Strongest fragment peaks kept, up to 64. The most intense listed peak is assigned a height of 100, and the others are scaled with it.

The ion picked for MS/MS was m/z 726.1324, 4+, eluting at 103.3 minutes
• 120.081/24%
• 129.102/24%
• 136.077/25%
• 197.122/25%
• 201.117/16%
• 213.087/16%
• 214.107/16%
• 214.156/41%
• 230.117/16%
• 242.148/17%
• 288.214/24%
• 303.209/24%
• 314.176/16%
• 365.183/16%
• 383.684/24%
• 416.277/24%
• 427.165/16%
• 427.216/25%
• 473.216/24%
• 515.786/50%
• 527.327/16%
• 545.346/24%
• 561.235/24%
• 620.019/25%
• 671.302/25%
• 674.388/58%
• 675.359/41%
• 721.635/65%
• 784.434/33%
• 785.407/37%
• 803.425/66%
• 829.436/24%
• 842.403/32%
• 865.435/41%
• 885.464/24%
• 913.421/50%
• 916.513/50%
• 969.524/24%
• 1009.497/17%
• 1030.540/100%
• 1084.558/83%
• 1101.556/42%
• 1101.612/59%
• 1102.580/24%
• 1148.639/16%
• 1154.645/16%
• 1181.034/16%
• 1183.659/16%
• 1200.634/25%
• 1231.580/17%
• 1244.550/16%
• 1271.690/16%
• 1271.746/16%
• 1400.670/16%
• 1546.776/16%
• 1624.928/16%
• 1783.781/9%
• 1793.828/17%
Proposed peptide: QLTQTTEEIKSLEEAVANLEEELRK
Est. probability: 90%
Other possibilities: nothing close
Formula: C123H209N33O47; Mass error: +0.9 ppm; Explained intensity: 47%; Backbone bonds with an ion: 10 of 24; From protein: Restin homolog (LOC109057296, A0A9Q9V1G5); Protein positions: 148-172; Protein's organism: Cyprinus carpio
Labelled peaks: 303.21: y2, 545.35: y4, 674.39: y5, 803.43: y6, 916.51: y7, 1030.54: y8, 515.79: y8 2+, 1200.63: y10, 1271.69: y11, 865.44: y15 2+, 242.15: b2, 129.10: y1-H2O, 527.33: y4-H2O, 785.41: y6-H2O, 1084.56: y9-NH3, 913.42: b8-H2O, 214.16: a2, 721.64: p-H2O 4+

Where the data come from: This sample is of Cyprinus carpio origin. Sample details: material: skin mucus; treatment: Ichthyophthirius multifiliis exposure by cohabitation; time: 9 days post-exposure; group: exposed 9 days. Enzymatic digestion was performed using trypsin. MS instrument: TripleTOF 5600.